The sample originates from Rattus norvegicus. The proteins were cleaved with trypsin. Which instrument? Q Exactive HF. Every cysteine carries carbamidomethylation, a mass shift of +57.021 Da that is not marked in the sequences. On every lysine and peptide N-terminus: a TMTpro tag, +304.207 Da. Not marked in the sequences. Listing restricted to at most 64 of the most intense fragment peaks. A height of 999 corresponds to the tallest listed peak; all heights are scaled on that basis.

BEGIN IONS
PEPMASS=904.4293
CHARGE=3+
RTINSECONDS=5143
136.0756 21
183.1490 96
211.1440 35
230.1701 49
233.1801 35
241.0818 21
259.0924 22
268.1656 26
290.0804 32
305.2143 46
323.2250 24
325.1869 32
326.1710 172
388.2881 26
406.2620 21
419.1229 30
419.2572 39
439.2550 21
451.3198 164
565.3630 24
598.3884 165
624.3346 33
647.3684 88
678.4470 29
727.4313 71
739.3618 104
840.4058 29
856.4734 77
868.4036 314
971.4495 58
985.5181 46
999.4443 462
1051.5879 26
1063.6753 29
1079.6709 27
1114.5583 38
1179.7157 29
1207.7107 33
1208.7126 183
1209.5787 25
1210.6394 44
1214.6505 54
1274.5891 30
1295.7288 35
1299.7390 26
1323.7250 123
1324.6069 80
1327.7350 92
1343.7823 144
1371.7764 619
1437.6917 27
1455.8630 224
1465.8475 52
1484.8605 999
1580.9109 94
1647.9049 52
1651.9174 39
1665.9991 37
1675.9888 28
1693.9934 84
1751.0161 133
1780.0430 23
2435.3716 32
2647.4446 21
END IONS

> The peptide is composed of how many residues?
Residue count: 17.

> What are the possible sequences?
TSMDEMPIDLCEEEEFK (very high)

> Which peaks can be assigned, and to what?
y1 451.3198
y2 598.3884
y3 727.4313
y4 856.4734
y5 985.5181
y6 1114.5583
y7 1274.5891
b1 406.2620
b3 624.3346
b4 739.3618
b5 868.4036
b6 999.4443
b8 1209.5787
b9 1324.6069
b10 1437.6917
a5 840.4058
a6 971.4495
internal-PID 326.1710
internal-CEE 419.1229
internal-PIDL 439.2550
intact tag 305.2143